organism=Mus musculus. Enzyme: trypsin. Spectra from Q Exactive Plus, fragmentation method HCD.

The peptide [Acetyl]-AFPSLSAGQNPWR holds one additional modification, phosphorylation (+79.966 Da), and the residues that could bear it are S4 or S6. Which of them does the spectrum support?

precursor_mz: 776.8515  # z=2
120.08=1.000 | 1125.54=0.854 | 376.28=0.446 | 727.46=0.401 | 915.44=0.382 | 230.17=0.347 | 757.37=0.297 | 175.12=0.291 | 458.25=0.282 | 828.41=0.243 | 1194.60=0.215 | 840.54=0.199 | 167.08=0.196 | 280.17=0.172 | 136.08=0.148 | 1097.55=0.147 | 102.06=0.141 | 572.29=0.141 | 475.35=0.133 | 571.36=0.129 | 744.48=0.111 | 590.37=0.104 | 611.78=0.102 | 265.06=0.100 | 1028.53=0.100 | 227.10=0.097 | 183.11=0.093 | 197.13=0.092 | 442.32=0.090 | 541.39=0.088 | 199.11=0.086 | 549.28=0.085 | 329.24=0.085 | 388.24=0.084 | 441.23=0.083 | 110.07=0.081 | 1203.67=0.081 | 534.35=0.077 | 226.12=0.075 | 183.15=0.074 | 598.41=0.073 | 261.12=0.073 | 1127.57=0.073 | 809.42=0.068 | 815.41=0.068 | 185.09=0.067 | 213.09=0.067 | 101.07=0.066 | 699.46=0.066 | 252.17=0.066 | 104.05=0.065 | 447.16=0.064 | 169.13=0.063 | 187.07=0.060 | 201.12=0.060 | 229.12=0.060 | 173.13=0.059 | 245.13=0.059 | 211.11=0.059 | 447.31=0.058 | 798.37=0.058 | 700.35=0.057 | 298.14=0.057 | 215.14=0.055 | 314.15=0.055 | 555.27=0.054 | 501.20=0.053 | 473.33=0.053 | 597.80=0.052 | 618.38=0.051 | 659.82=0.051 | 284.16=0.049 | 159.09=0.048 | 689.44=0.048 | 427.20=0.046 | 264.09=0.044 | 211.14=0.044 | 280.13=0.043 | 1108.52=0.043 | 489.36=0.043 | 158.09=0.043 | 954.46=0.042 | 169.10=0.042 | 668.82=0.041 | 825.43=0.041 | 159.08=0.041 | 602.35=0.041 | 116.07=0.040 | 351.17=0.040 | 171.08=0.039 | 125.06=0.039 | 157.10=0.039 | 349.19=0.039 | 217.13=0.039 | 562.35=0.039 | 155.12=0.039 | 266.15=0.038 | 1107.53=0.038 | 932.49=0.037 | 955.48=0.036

Site assignment: S4 ([Acetyl]-AFPS[Phospho]LSAGQNPWR). Localization to S4 is in line with y8 at 915.44 and y9 at 1028.53; localization to S6 is not.

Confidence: very strong, 99%
Annotation: 175.12 (y1 +R), 458.25 (y3 +PW), 572.29 (y4 +N), 700.35 (y5 +Q), 757.37 (y6 +G), 828.41 (y7 +A), 915.44 (y8 +S), 1028.53 (y9 +L), 261.12 (b2 +[Acetyl]-AF), 158.09 (y1-17), 441.23 (y3-17), 555.27 (y4-17), 1097.55 (y10-98), 549.28 (y10-98^2+), 1194.60 (y11-98), 597.80 (y11-98^2+), 427.20 (b4-98), 101.07 (imm Q), 120.08 (imm F), 159.09 (imm W)